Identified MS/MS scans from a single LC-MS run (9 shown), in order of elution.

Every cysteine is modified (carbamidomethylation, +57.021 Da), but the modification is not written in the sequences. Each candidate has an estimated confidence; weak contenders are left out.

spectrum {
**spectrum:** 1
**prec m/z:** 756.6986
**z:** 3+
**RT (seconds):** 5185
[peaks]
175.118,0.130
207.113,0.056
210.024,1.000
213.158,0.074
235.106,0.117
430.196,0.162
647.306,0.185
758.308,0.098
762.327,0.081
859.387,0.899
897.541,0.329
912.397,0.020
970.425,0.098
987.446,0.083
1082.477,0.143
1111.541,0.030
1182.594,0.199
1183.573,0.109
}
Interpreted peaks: y1+ = 175.118, a2+ = 207.113, internal-LV = 213.158, b2+ = 235.106, y8++ = 430.196, y6+ = 647.306, y7+ = 762.327, y8+ = 859.387, y9-NH3+ = 970.425, y9+ = 987.446, b10+ = 1111.541, b11+ = 1182.594
Best match: YALVQEHQAAAVQPDAENTGR (confidence 0.90)
Monoisotopic mass: 2267.0931 Da; Precursor mass error: -8.4 ppm; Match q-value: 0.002; Species: Pseudomonas putida

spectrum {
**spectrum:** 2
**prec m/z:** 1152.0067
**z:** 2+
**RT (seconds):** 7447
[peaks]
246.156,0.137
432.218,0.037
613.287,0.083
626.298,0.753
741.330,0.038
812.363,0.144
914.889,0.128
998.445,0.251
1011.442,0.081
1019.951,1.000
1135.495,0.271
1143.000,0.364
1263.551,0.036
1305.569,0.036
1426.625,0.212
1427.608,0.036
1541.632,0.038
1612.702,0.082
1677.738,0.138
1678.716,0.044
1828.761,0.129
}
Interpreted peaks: y2+ = 246.156, y4+ = 432.218, y6+ = 626.298, y7+ = 741.330, y8+ = 812.363, y16++ = 914.889, y9+ = 998.445, y18-NH3++ = 1011.442, y18++ = 1019.951, y10+ = 1135.495, prec-H2O++ = 1143.000, y11+ = 1263.551, b11+ = 1305.569, y12+ = 1426.625, y13+ = 1541.632, y14+ = 1612.702, b14+ = 1677.738, y16+ = 1828.761
Best match: YTPISEADYQHWADGHGEAR (confidence 0.99)
Monoisotopic mass: 2302.0039 Da; Precursor mass error: -2.2 ppm; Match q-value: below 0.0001; Species: Pseudomonas putida

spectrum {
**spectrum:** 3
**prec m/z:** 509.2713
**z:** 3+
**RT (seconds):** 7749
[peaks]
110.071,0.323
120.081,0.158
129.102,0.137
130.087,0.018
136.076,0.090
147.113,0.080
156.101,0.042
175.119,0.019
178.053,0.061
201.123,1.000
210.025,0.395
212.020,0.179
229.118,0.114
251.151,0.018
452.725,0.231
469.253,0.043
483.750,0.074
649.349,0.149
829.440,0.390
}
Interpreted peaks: immonium H = 110.071, immonium F = 120.081, y1-H2O+ = 129.102, y1-NH3+ = 130.087, y1+ = 147.113, a2+ = 201.123, b2+ = 229.118, internal-LH = 251.151, internal-AFLH = 469.253, y9++ = 483.750, y12++ = 649.349, y8+ = 829.440
Best match: DIAFLHPGQEATVK (confidence 0.90)
Monoisotopic mass: 1524.7936 Da; Precursor mass error: -1.0 ppm; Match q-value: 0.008; Species: Pseudomonas putida

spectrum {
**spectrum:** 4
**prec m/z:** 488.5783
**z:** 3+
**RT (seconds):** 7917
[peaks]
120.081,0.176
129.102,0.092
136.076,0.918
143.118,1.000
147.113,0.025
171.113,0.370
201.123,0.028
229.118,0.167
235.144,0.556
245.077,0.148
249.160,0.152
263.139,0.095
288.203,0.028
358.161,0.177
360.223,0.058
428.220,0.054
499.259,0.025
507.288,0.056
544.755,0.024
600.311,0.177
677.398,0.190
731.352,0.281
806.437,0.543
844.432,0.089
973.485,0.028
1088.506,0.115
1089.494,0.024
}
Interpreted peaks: y1-H2O+ = 129.102, immonium Y = 136.076, y1+ = 147.113, internal-LD-CO = 201.123, internal-LD = 229.118, a2+ = 235.144, internal-DE = 245.077, b2+ = 263.139, internal-LDE = 358.161, y4+ = 428.220, y5+ = 499.259, y10++ = 544.755, y6+ = 600.311, y7+ = 731.352, y8+ = 844.432, y9+ = 973.485, y10+ = 1088.506
Best match: VYLDELMTAHGSK (confidence 0.99)
Monoisotopic mass: 1462.7126 Da; Precursor mass error: +0.3 ppm; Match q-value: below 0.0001; Species: Pseudomonas putida

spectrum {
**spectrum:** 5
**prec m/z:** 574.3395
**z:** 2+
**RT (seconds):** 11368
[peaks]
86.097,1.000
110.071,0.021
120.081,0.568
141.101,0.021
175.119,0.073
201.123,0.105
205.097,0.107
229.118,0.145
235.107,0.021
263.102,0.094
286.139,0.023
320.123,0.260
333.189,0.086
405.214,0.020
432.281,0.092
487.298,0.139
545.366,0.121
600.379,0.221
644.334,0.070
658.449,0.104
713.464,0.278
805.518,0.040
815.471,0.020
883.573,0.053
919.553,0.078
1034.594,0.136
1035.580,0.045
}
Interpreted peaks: immonium L/I = 86.097, immonium F = 120.081, a2+ = 201.123, b2+ = 229.118, y4+ = 432.281, y5+ = 545.366, y6+ = 658.449, y7+ = 805.518, y8+ = 919.553, y9+ = 1034.594
Best match: IDNFLITALK (confidence 0.99)
Monoisotopic mass: 1146.6649 Da; Precursor mass error: -0.4 ppm; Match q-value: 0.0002; Species: Pseudomonas putida

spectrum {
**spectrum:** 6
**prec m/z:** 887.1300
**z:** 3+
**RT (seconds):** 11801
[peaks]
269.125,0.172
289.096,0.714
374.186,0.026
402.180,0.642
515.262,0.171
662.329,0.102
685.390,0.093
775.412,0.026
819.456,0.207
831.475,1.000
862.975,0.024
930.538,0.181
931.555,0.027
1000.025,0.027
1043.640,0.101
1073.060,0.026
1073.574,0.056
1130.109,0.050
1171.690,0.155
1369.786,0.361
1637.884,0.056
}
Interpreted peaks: internal-PGN = 269.125, b2+ = 289.096, a3+ = 374.186, b3+ = 402.180, b4+ = 515.262, b5+ = 662.329, y13++ = 685.390, b6+ = 775.412, y16++ = 819.456, y7+ = 831.475, y17++ = 862.975, y8+ = 930.538, y9+ = 1043.640, y20++ = 1073.060, y11+ = 1171.690, y13+ = 1369.786, y16+ = 1637.884
Best match: CQILFLCSPGNPTGALVPMNTLKK (confidence 0.99)
Monoisotopic mass: 2658.3696 Da; Precursor mass error: -0.5 ppm; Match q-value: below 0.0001; Species: Pseudomonas putida

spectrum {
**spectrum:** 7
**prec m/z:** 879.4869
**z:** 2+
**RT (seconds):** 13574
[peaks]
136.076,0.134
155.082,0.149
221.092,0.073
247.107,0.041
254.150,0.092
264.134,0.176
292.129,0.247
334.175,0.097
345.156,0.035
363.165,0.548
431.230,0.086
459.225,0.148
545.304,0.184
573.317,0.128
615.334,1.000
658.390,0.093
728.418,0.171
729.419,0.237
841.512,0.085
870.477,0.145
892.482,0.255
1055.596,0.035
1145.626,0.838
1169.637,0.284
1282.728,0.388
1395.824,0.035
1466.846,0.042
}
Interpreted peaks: immonium Y = 136.076, a2+ = 264.134, b2+ = 292.129, b3-H2O+ = 345.156, b3+ = 363.165, b4-NH3+ = 459.225, y5+ = 615.334, y6+ = 728.418, y7+ = 841.512, prec-H2O++ = 870.477, y9+ = 1055.596, y10+ = 1169.637, y11+ = 1282.728, y12+ = 1395.824, y13+ = 1466.846
Best match: QYAILNDVLLPELEK (confidence 0.99)
Monoisotopic mass: 1756.9611 Da; Precursor mass error: -1.1 ppm; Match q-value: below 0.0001; Species: Pseudomonas putida
Likely interfering peptide: GYIFVDDYCATSVPGVYAIGDVVR (3+, m/z 879.43): b2+ = 221.092, b3+ = 334.175, y5+ = 545.304, y6+ = 658.390, y8+ = 892.482, y11+ = 1145.626

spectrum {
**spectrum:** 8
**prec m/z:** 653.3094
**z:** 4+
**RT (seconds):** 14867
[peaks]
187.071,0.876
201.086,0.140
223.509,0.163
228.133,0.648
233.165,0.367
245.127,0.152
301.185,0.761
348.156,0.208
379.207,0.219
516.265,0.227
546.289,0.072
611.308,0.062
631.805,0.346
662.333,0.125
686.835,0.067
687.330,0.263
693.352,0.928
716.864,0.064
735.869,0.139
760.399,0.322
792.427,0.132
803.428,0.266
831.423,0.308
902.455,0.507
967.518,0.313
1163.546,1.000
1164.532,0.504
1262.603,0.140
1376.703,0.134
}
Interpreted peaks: b2+ = 187.071, internal-AE = 201.086, internal-VQ = 228.133, internal-AEF = 348.156, y3+ = 379.207, y4+ = 516.265, y11++ = 631.805, y12-H2O++ = 686.835, y12-NH3++ = 687.330, y7+ = 831.423, y8+ = 902.455, y10+ = 1163.546, y11+ = 1262.603
Best match: DAAEFMALGSGAVQVCTAAMLHGFR (confidence 0.90)
Monoisotopic mass: 2609.2189 Da; Precursor mass error: -4.0 ppm; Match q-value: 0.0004; Species: Pseudomonas putida

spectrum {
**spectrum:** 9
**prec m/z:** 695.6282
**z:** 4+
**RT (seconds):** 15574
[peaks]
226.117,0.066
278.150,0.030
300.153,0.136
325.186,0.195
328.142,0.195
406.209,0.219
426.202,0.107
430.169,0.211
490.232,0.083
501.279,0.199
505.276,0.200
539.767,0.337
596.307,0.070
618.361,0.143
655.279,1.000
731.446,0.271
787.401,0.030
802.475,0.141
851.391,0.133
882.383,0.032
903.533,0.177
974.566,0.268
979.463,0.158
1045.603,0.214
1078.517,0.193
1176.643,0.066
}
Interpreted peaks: internal-PQ = 226.117, y2+ = 278.150, internal-LGE = 300.153, internal-QPV = 325.186, b5++ = 328.142, y4+ = 406.209, b7++ = 426.202, b3+ = 430.169, b8++ = 490.232, y5+ = 505.276, b9++ = 539.767, b10++ = 596.307, y6+ = 618.361, b5+ = 655.279, y7+ = 731.446, y8+ = 802.475, b7+ = 851.391, y9+ = 903.533, y10+ = 974.566, b8+ = 979.463, y11+ = 1045.603, b9+ = 1078.517, y12+ = 1176.643
Best match: HEYPQPVQVLLGELMAATALLVGAMK (confidence 0.99)
Monoisotopic mass: 2778.4812 Da; Precursor mass error: +0.9 ppm; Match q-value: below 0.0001; Species: Pseudomonas putida

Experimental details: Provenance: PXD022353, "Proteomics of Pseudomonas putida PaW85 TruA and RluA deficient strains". This sample is of Pseudomonas putida KT2440 origin. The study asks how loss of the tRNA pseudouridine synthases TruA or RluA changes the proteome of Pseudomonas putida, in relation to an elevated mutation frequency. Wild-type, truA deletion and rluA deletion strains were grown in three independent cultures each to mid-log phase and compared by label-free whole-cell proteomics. Recorded for this sample: strain: PaW85 (KT2440 isogenic); material: whole cells; genotype: rluA deletion; medium: M9 glucose + casamino acids; time: mid-log phase. Peptides were produced with trypsin as the protease. For these measurements the instrument was LTQ Orbitrap XL.